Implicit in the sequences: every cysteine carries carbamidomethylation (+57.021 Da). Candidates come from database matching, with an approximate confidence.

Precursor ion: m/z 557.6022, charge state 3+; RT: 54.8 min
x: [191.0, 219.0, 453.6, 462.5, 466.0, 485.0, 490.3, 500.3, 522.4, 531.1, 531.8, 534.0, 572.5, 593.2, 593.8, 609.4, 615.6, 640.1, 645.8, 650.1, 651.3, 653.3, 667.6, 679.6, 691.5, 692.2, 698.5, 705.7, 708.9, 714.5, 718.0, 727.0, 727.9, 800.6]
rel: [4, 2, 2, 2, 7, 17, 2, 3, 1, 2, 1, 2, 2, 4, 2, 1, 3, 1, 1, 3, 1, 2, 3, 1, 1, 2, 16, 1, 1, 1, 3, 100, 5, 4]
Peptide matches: {"AFGPLWCHEDITPK": "99%"}
Chemical formula: C77H111N19O21S
Monoisotopic mass: 1669.7923 Da
Precursor mass error: -4.5 ppm
Intensity explained: 80%
Bonds covered: 6 of 13
Precursor neutral mass: 1669.785 Da
Order not fixed by the main ion series: C7-K14
Annotated peaks: [(727.0, "y12++"), (485.0, "y12+++ or b8++"), (698.5, "y11++"), (466.0, "y11+++"), (191.0, "a2"), (800.6, "y13++"), (593.2, "y9++"), (718.0, "y12-H2O++"), (650.1, "y10++"), (500.3, "y8++"), (534.0, "y13+++"), (219.0, "b2")]

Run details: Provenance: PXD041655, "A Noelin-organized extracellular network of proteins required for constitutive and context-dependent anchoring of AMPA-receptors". Organisms in this study: Mus musculus and Rattus norvegicus. Sample details: method: Orbitrap Elite, nanoLC-MS/MS, CID top-10, positive; genotype: Noelin-1/2/3 triple knockout; treatment: affinity purification with anti-GluA1-4 antibody mix. Protease used: trypsin. Spectra were acquired by CID fragmentation. MS2 resolution: low (0.5 m/z tolerance).